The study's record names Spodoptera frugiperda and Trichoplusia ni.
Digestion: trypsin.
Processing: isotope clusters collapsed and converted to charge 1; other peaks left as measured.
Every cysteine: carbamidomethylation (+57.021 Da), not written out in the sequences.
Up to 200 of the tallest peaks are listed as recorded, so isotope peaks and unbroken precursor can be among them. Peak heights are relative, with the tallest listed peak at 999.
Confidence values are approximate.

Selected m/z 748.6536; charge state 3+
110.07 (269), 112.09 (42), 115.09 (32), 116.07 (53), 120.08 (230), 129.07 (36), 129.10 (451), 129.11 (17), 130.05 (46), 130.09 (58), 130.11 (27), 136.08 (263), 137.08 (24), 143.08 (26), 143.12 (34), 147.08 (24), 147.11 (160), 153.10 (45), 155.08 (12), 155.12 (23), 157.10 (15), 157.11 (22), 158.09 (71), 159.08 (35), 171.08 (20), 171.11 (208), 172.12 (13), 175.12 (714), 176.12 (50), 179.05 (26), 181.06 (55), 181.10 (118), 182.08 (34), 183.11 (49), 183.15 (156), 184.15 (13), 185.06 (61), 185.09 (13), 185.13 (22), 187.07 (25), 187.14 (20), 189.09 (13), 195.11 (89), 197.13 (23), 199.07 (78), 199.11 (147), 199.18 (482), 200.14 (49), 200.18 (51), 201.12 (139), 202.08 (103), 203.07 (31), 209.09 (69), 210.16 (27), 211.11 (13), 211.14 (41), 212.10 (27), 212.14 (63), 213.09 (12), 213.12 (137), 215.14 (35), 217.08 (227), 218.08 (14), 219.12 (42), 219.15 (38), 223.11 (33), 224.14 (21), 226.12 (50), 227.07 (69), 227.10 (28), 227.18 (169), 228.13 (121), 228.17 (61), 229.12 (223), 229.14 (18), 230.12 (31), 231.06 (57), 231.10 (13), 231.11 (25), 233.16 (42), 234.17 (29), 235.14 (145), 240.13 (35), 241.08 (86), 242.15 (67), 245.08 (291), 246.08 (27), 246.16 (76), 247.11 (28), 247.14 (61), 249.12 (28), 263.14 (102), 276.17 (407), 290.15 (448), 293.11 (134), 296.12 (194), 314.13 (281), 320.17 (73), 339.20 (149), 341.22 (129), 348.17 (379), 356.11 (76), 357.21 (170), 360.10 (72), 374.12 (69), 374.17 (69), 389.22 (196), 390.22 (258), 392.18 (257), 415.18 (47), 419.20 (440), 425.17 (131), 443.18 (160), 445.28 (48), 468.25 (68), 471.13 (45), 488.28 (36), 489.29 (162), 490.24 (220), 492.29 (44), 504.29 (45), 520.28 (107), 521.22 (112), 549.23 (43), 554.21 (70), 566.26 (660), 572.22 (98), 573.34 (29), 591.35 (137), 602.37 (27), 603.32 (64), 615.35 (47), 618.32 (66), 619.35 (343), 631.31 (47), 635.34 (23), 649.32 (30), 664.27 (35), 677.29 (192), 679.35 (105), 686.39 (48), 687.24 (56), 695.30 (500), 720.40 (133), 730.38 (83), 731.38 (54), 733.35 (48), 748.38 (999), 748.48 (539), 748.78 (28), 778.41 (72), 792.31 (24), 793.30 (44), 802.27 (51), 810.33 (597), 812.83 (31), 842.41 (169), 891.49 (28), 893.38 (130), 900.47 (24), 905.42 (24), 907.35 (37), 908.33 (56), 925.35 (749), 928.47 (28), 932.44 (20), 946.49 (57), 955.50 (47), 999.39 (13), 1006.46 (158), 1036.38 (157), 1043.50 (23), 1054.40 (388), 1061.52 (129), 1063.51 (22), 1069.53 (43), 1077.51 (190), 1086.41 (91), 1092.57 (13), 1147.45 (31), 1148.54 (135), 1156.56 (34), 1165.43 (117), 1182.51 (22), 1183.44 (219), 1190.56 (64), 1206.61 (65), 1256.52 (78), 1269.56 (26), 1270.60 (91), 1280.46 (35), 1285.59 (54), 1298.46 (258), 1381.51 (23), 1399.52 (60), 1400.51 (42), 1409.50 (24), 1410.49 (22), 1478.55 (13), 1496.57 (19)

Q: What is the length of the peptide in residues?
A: Number of residues: 18.

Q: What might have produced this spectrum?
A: KVEYVEPTDEEDDEFEDR (almost certain)

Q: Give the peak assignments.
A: 112.09 R-NH3 immonium | 120.08 F immonium | 129.11 R immonium | 136.08 Y immonium | 137.08 Y immonium isotope | 157.11 y1-H2O | 158.09 y1-NH3 | 171.11 internal PT-CO | 172.12 internal PT-CO isotope | 175.12 y1 | 176.12 y1 isotope | 181.10 internal PT-H2O | 189.09 internal TD-CO | 199.07 internal TD-H2O | 199.11 internal PT | 200.18 a2 | 201.12 internal VE-CO | 203.07 internal DD-CO | 210.16 b2-H2O | 211.11 internal VE-H2O | 211.14 b2-NH3 | 217.08 internal TD | 218.08 internal TD isotope | 227.07 internal DE-H2O | 227.10 internal EP | 228.17 b2 | 229.12 internal VE | 230.12 internal VE isotope | 231.06 internal DD | 235.14 internal YV-CO | 245.08 internal DE | 246.08 internal DE isotope | 263.14 internal YV | 290.15 y2 | 293.11 internal EY | 296.12 internal PTD-H2O | 314.13 internal PTD | 339.20 b3-H2O | 356.11 internal DEE-H2O | 357.21 b3 | 360.10 internal EDD | 374.12 internal DEE | 374.17 internal VEY-H2O | 392.18 internal VEY | 443.18 internal EPTD | 520.28 b4 | 521.22 internal EYVE | 549.23 y4-NH3 | 566.26 y4 | 572.22 internal PTDEE | 591.35 a5 | 619.35 b5 | 677.29 y5-H2O | 695.30 y5 | 730.38 b6-H2O | 792.31 y6-H2O | 793.30 y6-NH3 | 810.33 y6 | 907.35 y7-H2O | 908.33 y7-NH3 | 925.35 y7 | 928.47 b8-H2O | 946.49 b8 | 1036.38 y8-H2O | 1043.50 b9-H2O | 1054.40 y8 | 1061.52 b9 | 1165.43 y9-H2O | 1183.44 y9 | 1190.56 b10 | 1280.46 y10-H2O | 1298.46 y10 | 1381.51 y11-H2O | 1399.52 y11 | 1478.55 y12-H2O | 1496.57 y12

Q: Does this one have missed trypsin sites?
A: The peptide has 1, after K1.

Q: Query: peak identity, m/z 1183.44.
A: Assignment for m/z 1183.44: y9, i.e. the last 9 residues (EEDDEFEDR), charge 1+.

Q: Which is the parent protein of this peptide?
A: SFRICE_011331 (SFRICE_011331, A0A2H1WQ29, Spodoptera frugiperda), residues 977 to 994 (not unique: other genes encoding it, 1).